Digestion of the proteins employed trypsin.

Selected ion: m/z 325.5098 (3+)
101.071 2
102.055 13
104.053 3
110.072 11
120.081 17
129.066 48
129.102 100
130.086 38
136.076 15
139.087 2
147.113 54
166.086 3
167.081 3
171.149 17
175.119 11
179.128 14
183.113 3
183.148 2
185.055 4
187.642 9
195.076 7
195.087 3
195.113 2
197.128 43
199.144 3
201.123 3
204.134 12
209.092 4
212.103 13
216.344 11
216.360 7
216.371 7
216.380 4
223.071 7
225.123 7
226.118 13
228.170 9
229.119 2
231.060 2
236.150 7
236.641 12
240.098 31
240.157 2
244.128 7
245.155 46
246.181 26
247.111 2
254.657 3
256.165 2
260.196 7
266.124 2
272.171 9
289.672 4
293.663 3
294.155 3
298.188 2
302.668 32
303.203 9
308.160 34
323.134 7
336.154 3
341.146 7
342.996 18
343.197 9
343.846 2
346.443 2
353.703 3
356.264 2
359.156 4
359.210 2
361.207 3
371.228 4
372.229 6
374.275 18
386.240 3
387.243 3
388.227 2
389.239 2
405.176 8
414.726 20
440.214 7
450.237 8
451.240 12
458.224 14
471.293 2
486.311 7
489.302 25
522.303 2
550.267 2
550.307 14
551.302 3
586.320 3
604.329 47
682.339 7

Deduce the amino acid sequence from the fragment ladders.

A precursor at m/z 325.5098 with charge 3+ means a neutral mass of 973.508 Da.

y series, C-terminal residue first, counted from water plus a proton (19.018):
y1 147.113: +128.095 = K
y2 246.181: +99.068 = V
y3 374.275: +128.094 = K
y4 489.302: +115.027 = D
y5 604.329: +115.027 = D
Mass difference, last y ion to MH+: 370.19 = a stretch that the mass alone does not identify

Putting the steps together: <gap 370.19>DDKVK. This is not a full sequence.

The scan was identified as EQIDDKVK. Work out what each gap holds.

EQI accounts for the 370.19 gap (calc. 370.185).
Whole peptide: calculated 973.508 Da, measured 973.508.

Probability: 99%
Interpreted peaks:
mz,ion
101.071,imm. Q
102.055,a1
129.102,y1-H2O
130.086,y1-NH3
147.113,y1
179.128,y3-NH3 2+
187.642,y3 2+
228.170,y2-H2O
236.150,y4-H2O 2+
236.641,y4-NH3 2+
240.098,b2-H2O
245.155,y4 2+
246.181,y2
293.663,y5-H2O 2+
294.155,y5-NH3 2+
302.668,y5 2+
343.197,a3
356.264,y3-H2O
359.156,int DDK
359.210,y6 2+
374.275,y3
414.726,y7-NH3 2+
458.224,int DDKV
471.293,y4-H2O
489.302,y4
586.320,y5-H2O
604.329,y5